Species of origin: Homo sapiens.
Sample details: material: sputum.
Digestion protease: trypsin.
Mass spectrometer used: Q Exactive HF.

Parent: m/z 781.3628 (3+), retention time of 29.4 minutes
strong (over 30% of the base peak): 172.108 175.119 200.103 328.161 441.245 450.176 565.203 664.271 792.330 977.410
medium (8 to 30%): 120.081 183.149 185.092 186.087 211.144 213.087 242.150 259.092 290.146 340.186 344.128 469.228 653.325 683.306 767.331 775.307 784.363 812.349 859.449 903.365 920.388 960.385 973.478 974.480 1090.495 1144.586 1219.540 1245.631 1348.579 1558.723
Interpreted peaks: 172.108 (a2), 175.119 (y1), 183.149 (int(LP-CO)), 185.092 (int(PD-CO)), 186.087 (int(GQ)), 200.103 (b2), 211.144 (int(LP)), 213.087 (int(PD)), 242.150 (int(QL)), 259.092 (int(EE)), 290.146 (y2), 328.161 (b3), 340.186 (int(PLE)), 344.128 (int(PDM)), 441.245 (b4), 450.176 (y3), 469.228 (int(PLEE)), 565.203 (y4), 653.325 (b6), 664.271 (y5), 683.306 (int(PDMPLE)), 775.307 (y6-NH3), 784.363 (b7), 792.330 (y6), 903.365 (y7-NH3), 920.388 (y7), 960.385 (y8-NH3), 977.410 (y8), 1090.495 (y9), 1219.540 (y10), 1348.579 (y11), 1558.723 (y13)
Top hit: (cam)-AAQLPDMPLEELGQQVDC(cam)DR (medium)
Observed mass: 2341.067 Da